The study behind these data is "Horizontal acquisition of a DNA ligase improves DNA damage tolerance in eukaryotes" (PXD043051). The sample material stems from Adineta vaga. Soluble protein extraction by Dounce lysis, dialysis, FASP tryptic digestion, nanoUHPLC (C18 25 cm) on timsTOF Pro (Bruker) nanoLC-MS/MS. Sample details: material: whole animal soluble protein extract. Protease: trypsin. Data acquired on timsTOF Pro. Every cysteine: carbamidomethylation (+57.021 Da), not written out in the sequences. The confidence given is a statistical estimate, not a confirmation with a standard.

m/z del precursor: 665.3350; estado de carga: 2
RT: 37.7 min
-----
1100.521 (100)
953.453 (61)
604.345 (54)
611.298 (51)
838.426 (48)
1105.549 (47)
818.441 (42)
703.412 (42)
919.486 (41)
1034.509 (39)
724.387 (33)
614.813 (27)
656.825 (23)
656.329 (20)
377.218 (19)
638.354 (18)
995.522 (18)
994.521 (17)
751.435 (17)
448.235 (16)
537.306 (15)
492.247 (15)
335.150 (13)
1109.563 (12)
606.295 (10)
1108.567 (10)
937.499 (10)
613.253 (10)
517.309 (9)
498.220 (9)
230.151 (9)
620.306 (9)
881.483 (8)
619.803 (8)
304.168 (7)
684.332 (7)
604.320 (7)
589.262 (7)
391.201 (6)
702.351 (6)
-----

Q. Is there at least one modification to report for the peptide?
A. No, nothing to report.

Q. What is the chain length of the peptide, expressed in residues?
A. Number of residues: 10.

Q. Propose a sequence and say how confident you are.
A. {"TKFDNLYLCR": "99%"}

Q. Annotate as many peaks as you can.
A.
| m/z | ion |
|---|---|
| 230.151 | b2 |
| 335.150 | y2 |
| 377.218 | b3 |
| 391.201 | internal KFD |
| 448.235 | y3 |
| 492.247 | b4 |
| 589.262 | b5-NH3 |
| 606.295 | b5 |
| 611.298 | y4 |
| 614.813 | y9++ |
| 656.329 | p-H2O++ |
| 656.825 | p-NH3++ |
| 702.351 | b6-NH3 |
| 724.387 | y5 |
| 838.426 | y6 |
| 953.453 | y7 |
| 995.522 | b8 |
| 1100.521 | y8 |

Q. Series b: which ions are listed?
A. b2, b3, b4, b5 and b8.

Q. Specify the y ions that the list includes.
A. y2, y3, y4, y5, y6, y7, y8 and y9.

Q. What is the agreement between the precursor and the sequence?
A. The error is +0.6 ppm, given a calculated m/z of 665.3346.